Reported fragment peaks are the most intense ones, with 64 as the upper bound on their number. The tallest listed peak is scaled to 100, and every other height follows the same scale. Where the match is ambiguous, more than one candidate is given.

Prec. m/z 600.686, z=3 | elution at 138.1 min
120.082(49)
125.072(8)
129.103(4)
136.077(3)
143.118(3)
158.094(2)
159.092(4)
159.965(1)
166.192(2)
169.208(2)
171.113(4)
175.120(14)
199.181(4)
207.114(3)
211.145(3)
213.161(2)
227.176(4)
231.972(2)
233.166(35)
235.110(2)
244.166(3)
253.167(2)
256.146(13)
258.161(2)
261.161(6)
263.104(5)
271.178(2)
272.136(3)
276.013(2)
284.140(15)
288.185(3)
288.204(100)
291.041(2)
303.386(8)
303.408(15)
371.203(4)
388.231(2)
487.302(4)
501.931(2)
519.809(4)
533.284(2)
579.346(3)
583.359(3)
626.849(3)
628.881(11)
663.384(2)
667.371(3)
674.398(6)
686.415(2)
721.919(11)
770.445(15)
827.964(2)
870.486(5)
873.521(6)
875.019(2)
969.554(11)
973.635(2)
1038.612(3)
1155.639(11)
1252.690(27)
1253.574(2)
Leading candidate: FIPWVQRPIIFDIR (0.99)
Bond coverage: 8 of 13 | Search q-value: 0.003 | Protein match: Prohibitin 1 (Phb1, P24156) | Location: 57-70 | Organism: Drosophila melanogaster | Observed mass: 1799.036 Da | Residues the ladder does not order: F1-I2, Q6-R7, P8-I9, I10-D12
What each peak is:
m/z 120.082: Imm-F
m/z 158.094: y_1-NH3
m/z 159.092: Imm-W
m/z 175.120: y_1
m/z 199.181: internal II-CO
m/z 211.145: internal IP
m/z 227.176: internal II
m/z 233.166: a_2
m/z 235.110: internal FD-CO
m/z 256.146: internal PW-CO
m/z 261.161: b_2
m/z 263.104: internal FD
m/z 271.178: y_2-NH3
m/z 284.140: internal PW
m/z 288.204: y_2
m/z 579.346: y_9++
m/z 628.881: y_10++
m/z 663.384: y_5
m/z 667.371: internal PWVQR
m/z 721.919: y_11++
m/z 770.445: y_12++
m/z 873.521: y_7

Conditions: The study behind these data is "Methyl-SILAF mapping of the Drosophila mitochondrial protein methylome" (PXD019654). Biological source: Drosophila melanogaster. Proteolytic enzyme: trypsin. Precursors were fragmented using HCD.